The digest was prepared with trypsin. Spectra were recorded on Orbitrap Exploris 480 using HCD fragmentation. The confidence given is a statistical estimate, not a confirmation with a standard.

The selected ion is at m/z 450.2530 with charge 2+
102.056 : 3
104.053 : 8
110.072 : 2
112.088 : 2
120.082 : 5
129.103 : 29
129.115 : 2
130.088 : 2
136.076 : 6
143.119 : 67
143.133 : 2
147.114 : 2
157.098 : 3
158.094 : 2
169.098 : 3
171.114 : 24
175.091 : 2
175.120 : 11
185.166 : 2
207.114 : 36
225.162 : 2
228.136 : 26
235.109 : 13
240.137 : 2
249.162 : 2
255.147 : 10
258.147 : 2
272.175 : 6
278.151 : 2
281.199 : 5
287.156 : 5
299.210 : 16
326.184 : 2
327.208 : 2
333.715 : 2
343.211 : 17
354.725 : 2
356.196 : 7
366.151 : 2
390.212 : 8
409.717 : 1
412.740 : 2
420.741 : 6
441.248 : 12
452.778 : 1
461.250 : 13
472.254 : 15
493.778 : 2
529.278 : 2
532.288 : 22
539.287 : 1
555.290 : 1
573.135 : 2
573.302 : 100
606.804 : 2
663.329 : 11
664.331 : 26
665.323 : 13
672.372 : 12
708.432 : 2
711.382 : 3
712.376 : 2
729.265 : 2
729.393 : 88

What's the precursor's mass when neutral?
That works out to 898.491 Da: (m/z − 1.00728) × 2.

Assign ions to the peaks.
175.12	y(1)+ +R
272.18	y(2)+ +P
343.21	y(3)+ +A
472.25	y(4)+ +E
573.30	y(5)+ +T
287.16	y(5)++
672.37	y(6)+ +V
729.39	y(7)+ +G
171.11	b(2)+ +GL
228.14	b(3)+ +G
327.21	b(4)+ +V
158.09	y(1)-NH3+
255.15	y(2)-NH3+
326.18	y(3)-NH3+
555.29	y(5)-H2O+
278.15	y(5)-H2O++
711.38	y(7)-H2O+
356.20	y(7)-H2O++
412.74	y(8)-H2O++
539.29	b(6)-H2O+
143.12	a(2)+
299.21	a(4)+
441.25	p-H2O++
129.10	int(GV-CO)
157.10	int(GV)
169.10	int(AP)
240.14	int(GVT-H2O)
258.15	int(GVT)
102.06	Imm-E
112.09	Imm-R-NH3
129.12	Imm-R

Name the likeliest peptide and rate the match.
GLGVTEAPR
Estimated probability: 99%
Probable second peptide in the scan: SFMAAGASR (2+, m/z 449.22): b(2)+ 235.11, b(3)+ 366.15, y(4)+ 390.21, y(5)+ 461.25, y(6)+ 532.29, y(7)+ 663.33